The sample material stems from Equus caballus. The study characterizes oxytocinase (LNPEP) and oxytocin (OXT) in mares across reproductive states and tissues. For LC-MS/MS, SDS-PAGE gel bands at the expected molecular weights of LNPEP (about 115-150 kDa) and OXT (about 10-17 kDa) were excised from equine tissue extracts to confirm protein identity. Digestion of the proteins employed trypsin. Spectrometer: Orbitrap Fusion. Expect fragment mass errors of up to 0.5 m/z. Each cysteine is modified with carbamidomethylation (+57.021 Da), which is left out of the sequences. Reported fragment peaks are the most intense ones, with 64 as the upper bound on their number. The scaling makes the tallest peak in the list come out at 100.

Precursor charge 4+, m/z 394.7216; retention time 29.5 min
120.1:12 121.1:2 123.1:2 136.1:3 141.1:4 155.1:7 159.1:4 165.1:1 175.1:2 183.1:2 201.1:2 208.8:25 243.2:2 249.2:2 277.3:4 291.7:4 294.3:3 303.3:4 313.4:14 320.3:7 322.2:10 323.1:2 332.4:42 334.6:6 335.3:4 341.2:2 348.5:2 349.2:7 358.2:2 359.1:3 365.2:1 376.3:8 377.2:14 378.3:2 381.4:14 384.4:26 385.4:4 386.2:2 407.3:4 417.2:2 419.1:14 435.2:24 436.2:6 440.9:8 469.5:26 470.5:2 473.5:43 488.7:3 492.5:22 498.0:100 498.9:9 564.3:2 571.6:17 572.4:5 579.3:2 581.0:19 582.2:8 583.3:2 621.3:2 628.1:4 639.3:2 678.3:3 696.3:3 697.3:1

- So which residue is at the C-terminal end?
  Residue: arginine (R).

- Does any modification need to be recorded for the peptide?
  No, none.

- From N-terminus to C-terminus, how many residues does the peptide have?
  Its length is 14 residues.

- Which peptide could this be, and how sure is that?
  TGYLFGGLVHDIKR
Probability: 0.99

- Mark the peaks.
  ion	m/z
immonium F	120.1
immonium Y	136.1
b2-H2O	141.1
b2	159.1
y3^2+	208.8
y2	303.3
y8^3+	313.4
b3	322.2
y9^3+	332.4
y10^3+	381.4
y6^2+	384.4
y11^3+	419.1
b4	435.2
b4 M+1	436.2
y7^2+	440.9
y8^2+	469.5
y12^3+	473.5
y13^3+	492.5
y9^2+	498.0
b5-H2O	564.3
y10^2+	571.6
b11^2+	581.0
b7-H2O	678.3
b7	696.3
b7 M+1	697.3

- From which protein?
  Anion exchange protein (SLC4A1, Q2Z1P9), residues 398 to 411.

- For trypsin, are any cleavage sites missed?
  1 found, after K13.

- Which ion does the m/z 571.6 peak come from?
  m/z 571.6 = y10^2+; the last 10 residues (FGGLVHDIKR), charge 2+.

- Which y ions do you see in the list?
  y2, y3, y6, y7, y8, y9, y10, y11, y12 and y13.